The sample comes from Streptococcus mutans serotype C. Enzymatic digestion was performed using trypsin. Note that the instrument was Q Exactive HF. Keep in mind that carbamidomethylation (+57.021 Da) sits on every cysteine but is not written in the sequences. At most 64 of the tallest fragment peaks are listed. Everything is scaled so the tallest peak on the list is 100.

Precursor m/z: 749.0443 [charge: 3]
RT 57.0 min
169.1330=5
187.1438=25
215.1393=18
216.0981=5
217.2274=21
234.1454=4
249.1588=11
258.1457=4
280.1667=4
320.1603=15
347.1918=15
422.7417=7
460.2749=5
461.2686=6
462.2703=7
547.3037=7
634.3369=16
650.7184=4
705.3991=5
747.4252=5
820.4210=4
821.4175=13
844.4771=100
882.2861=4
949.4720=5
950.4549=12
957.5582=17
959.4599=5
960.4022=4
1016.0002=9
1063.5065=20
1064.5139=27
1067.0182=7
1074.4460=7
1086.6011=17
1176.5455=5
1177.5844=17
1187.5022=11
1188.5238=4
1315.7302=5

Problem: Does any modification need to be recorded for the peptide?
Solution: No modifications to list.

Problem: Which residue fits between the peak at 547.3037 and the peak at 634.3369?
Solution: Observed 87.0332, residue mass 87.0320, matched to serine (S).

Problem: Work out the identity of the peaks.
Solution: y3 at 347.1918; y4 at 460.2749; y5 at 547.3037; y6 at 634.3369; y7 at 747.4252; y8 at 844.4771; y8 2+ at 422.7417; y9 at 957.5582; y10 at 1086.6011; y12 at 1315.7302; y18 2+ at 1016.0002; b2 at 215.1393; y2-H2O at 258.1457; y17-NH3 2+ at 950.4549; a2 at 187.1438; int(TN) at 216.0981

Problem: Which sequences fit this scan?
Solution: {"LTNNNDEETKELPLSSLAEK": "99%"}

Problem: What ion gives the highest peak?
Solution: The m/z 844.4771 peak is y8, meaning the last 8 residues (PLSSLAEK), charge 1+.

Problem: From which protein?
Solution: Endolytic murein transglycosylase (mltG, Q8DSP6), residues 158 to 177.

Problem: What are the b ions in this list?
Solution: b2.

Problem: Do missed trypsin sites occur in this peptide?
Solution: Yes, 1; the enzyme did not cut after K10.